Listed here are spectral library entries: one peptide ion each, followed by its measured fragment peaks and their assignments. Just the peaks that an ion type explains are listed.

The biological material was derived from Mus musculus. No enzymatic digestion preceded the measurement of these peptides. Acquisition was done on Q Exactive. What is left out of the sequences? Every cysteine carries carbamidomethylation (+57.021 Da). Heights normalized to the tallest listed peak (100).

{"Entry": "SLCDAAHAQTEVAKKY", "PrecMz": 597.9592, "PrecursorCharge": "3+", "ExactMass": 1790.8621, "data": [[102.055,10,"imm. E"],[110.071,23,"imm. H"],[133.043,19,"imm. C(cam)"],[136.075,25,"imm. Y"],[173.128,100,"a2"],[201.123,24,"b2"],[310.175,19,"y2"],[347.100,6,"int. CDA"],[438.269,6,"y3"],[623.328,7,"y11++"],[1037.558,7,"y9"],[1174.617,12,"y10"],[1316.695,11,"y12"],[1431.721,16,"y13"],[1591.745,82,"y14"]]}
ID confidence: 99%

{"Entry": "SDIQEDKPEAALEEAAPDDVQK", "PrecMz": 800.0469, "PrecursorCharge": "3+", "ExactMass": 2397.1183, "data": [[102.055,12,"imm. E"],[129.102,30,"y1-H2O"],[147.112,5,"y1"],[213.086,5,"int. PD"],[227.102,6,"int. PE"],[241.081,8,"int. EE-H2O"],[242.150,7,"int. IQ"],[244.129,5,"int. DK"],[258.145,8,"y2-NH3"],[259.091,9,"int. EE"],[275.171,8,"y2"],[298.139,6,"b3-H2O"],[312.119,5,"int. EEA-H2O"],[316.150,8,"b3"],[328.113,12,"int. PDD"],[330.129,6,"int. EEA"],[372.177,5,"int. LEE"],[374.239,7,"y3"],[427.182,8,"b4-NH3"],[444.206,8,"b4"],[489.266,9,"y4"],[555.238,8,"b5-H2O"],[573.248,7,"b5"],[604.293,5,"y5"],[701.345,100,"y6"],[772.380,43,"y7"],[816.374,5,"b7"],[843.418,28,"y8"],[954.452,7,"y9-H2O"],[972.463,16,"y9"],[1042.474,4,"b9"],[1101.505,12,"y10"],[1113.508,8,"b10"],[1166.522,6,"b11-H2O"],[1184.540,32,"b11"],[1297.628,13,"b12"]]}
ID confidence: 99%

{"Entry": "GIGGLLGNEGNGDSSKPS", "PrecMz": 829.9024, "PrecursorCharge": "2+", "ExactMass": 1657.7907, "data": [[143.117,34,"a2"],[171.112,17,"b2"],[203.102,100,"y2"],[228.134,34,"b3"],[285.155,48,"b4"],[331.197,15,"y3"],[370.244,69,"a5"],[398.239,46,"b5"],[505.261,21,"y5"],[811.425,14,"b9"],[848.369,38,"y9"],[977.416,18,"y10"],[1091.463,15,"y11"],[1148.478,97,"y12"],[1261.558,55,"y13"]]}
ID confidence: 99%

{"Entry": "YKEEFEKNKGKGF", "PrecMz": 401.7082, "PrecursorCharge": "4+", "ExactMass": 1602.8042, "data": [[102.055,18,"imm. E"],[120.081,100,"imm. F"],[136.075,99,"imm. Y"],[166.086,10,"y1"],[223.107,9,"y2"],[241.081,6,"int. EE-H2O"],[243.145,5,"int. KN"],[259.090,5,"int. EE"],[292.165,4,"b2"],[371.239,14,"int. KNK"],[389.731,8,"y7++"],[408.223,14,"y4"],[536.321,8,"y5"],[650.359,11,"y6"],[761.432,7,"y7-NH3"],[802.408,6,"p++"],[889.483,22,"y8-H2O"],[907.493,16,"y8"],[1037.543,5,"y9-NH3"],[1054.562,28,"y9"],[1183.603,5,"y10"],[1294.636,16,"y11-H2O"],[1312.647,7,"y11"],[1423.714,30,"y12-NH3"],[1438.711,5,"b12"],[1440.739,23,"y12"]]}
ID confidence: 99%